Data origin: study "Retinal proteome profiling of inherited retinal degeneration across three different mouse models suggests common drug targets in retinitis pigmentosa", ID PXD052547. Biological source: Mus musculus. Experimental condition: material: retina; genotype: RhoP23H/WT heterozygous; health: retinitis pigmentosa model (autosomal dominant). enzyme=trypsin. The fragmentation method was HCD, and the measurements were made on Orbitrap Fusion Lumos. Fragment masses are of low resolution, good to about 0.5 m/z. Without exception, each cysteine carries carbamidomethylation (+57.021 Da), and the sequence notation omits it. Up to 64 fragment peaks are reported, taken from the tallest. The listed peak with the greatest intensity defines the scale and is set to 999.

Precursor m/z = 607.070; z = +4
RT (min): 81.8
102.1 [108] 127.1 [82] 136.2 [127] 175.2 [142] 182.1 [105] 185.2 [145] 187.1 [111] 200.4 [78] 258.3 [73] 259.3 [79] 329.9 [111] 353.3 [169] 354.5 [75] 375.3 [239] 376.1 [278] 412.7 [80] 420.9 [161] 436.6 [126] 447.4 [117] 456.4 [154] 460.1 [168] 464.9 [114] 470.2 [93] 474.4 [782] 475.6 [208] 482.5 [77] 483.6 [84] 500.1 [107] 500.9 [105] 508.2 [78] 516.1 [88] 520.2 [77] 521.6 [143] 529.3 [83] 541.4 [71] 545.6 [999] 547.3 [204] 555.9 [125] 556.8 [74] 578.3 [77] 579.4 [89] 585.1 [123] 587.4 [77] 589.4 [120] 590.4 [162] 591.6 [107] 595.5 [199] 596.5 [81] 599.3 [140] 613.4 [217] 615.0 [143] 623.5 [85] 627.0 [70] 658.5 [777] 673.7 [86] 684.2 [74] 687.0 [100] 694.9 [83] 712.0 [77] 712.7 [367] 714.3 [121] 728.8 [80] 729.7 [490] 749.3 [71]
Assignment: ELQELVQAQAASGEELALAVAER (90%)
Mods: none
Molecular formula: C103H173N29O38
Monoisotopic mass: 2424.2496 Da
Matched intensity: 50%
Bonds covered: 9 of 22
Species: Mus musculus
Precursor neutral mass: 2424.251 Da
Labelled peaks: 102.1 -> a1 | 175.2 -> y1 | 353.3 -> b3-H2O | 375.3 -> y3 | 456.4 -> y4-H2O or b8++ | 474.4 -> y4 | 475.6 -> y4 isotope | 482.5 -> b4-H2O | 545.6 -> y5 | 579.4 -> y11++ | 595.5 -> b5-H2O | 596.5 -> b5-H2O isotope | 613.4 -> b5 | 658.5 -> y6 | 712.7 -> b6 | 729.7 -> y7 | 749.3 -> y15-H2O++